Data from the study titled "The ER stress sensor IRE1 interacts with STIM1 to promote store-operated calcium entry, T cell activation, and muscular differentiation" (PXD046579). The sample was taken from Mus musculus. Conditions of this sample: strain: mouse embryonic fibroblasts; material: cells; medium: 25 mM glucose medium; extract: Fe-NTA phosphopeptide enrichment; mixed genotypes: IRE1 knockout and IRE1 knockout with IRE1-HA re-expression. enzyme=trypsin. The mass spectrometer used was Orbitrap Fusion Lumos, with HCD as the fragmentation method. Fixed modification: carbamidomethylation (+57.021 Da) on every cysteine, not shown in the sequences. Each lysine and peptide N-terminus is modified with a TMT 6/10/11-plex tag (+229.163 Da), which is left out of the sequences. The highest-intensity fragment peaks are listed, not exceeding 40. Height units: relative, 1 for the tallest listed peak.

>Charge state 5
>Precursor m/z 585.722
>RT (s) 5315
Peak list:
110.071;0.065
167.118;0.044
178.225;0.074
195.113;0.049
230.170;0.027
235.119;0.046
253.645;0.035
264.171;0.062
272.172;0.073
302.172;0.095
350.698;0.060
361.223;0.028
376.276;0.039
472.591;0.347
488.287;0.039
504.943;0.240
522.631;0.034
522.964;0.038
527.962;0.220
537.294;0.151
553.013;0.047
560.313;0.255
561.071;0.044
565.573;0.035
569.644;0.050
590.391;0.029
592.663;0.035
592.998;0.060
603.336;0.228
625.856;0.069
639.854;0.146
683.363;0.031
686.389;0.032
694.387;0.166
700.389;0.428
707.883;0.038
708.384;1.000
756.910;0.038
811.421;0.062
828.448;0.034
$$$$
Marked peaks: 272.172 y2 +PR | 253.645 y4++ +PH | 603.336 y5 +P | 302.172 y5++ | 700.389 y6 +P | 350.698 y6++ | 828.448 y7 +Q | 639.854 b10++ | 708.384 b11++ +H | 472.591 b11+++ | 756.910 b12++ +P | 504.943 b12+++ | 537.294 b13+++ +P | 569.644 b14+++ +P | 683.363 y6-NH3 | 811.421 y7-NH3 | 167.118 int(PP-CO) | 195.113 int(PP) | 235.119 int(HP) | 488.287 int(PPPPV) | 110.071 H immonium | 230.170 intact tag
Best match: AEEQGAPRPLHPPPPPPVQPPPHPR
Assignment confidence: 0.90
Alternatives: none close
PTMs: only the fixed ones; Theoretical neutral mass: 2923.5772 Da; Bond coverage: 10 of 24; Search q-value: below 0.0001; Protein match: Apoptotic chromatin condensation inducer in the nucleus (Acin1, Q9JIX8); Measured neutral mass: 2923.574 Da; Order not fixed by the main ion series: A1-L10, P15-V18, P22-H23, P24-R25